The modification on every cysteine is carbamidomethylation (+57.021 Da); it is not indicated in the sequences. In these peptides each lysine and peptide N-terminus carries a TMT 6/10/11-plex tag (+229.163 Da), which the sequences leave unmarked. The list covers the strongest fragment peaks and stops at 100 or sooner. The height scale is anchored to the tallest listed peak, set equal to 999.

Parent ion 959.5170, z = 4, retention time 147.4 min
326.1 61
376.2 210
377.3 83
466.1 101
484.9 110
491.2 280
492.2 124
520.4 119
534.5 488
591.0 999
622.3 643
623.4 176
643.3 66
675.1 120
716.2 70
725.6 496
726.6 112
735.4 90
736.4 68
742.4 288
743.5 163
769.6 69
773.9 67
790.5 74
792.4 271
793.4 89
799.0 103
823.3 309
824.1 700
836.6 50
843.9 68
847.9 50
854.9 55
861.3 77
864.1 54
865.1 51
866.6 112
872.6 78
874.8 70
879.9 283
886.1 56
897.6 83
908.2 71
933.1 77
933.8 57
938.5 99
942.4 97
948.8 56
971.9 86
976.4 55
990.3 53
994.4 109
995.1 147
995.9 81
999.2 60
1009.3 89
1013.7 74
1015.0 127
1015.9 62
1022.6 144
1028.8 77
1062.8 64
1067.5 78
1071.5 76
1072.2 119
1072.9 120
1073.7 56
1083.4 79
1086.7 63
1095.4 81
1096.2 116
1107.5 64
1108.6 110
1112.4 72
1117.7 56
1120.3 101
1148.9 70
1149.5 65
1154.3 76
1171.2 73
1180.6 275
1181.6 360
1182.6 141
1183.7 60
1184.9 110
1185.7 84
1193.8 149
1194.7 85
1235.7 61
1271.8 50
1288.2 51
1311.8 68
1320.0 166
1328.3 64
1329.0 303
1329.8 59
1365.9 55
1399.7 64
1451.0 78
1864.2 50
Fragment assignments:
y1: 376.2
b6²⁺: 484.9
y2: 491.2
y2 M+1: 492.2
b7²⁺: 534.5
b8²⁺: 591.0
y3: 622.3
y3 M+1: 623.4
b3: 643.3
b10²⁺: 675.1
b11²⁺: 725.6
y4: 735.4
b4: 742.4
b4 M+1: 743.5
b12²⁺: 773.9
y5: 792.4
y5 M+1: 793.4
y12²⁺: 799.0
b13²⁺: 823.3
y15-H2O²⁺: 938.5
b16²⁺: 971.9
y7-H2O: 976.4
y7: 994.4
b7: 1067.5
y18²⁺: 1095.4
y8: 1107.5
b19²⁺: 1120.3
b8: 1180.6
y20²⁺: 1193.8
y23²⁺: 1328.3
Call: FHEVPEVIPATPVPAQTPVTQM(+15.99)LIDSGLMDK (prob. 99%)
Theoretical neutral mass: 3834.0353 Da; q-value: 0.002; Organism: Paratrimastix pyriformis; Order not shown by the fragments: F1-E3, P5-E6, P9-A10, P14-Q16, T17-V19, T20-L23, D25-S26

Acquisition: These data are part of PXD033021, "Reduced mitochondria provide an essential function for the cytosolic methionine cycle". Organism of origin: Paratrimastix pyriformis. Experimental condition: material: cells; tmt channels: differential centrifugation subcellular fractions (LOPIT). Proteins were digested with trypsin. Fragmentation by CID; spectra measured on Orbitrap Fusion. Fragment tolerance: 0.5 m/z.